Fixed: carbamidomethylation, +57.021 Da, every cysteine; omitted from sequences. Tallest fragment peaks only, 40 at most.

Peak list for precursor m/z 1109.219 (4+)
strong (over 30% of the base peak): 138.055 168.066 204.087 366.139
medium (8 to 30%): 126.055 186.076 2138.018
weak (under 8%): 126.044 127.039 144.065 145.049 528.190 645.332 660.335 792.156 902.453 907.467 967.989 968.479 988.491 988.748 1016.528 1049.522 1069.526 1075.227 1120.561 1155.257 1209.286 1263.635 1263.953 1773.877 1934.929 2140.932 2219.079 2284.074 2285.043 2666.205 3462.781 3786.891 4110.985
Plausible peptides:
#1 TLAGEN[Glycan:HexNAc6Hex7Fuc1]QTAFEIEELNR (good, 90%)
Modifications: an N-glycan of composition HexNAc6Hex7Fuc1 on N6
Molecular formula: C178H289N29O100
Intensity explained: 83%
Bond coverage: 4 of 16
Measured neutral mass: 4432.847 Da
Residues the ladder does not order: T1-T8, E11-I12, E13-R17
Labelled peaks: 138.055 (HexNAc fragment) | 144.065 (HexNAc fragment) | 168.066 (HexNAc-2H2O) | 186.076 (HexNAc-H2O) | 204.087 (HexNAc) | 366.139 (HexHexNAc) | 528.190 (Hex2HexNAc) | 660.335 (y5) | 902.453 (y7) | 967.989 (Y0(2+)) | 1049.522 (y8) | 1069.526 (Y1(2+)) | 1120.561 (y9) | 1934.929 (Y0) | 2138.018 (Y1) | 2284.074 (Y1+Fuc)

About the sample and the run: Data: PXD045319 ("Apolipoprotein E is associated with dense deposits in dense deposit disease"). Species sampled: Homo sapiens. Conditions of this sample: material: laser-microdissected glomeruli (FFPE kidney biopsy). enzyme=trypsin.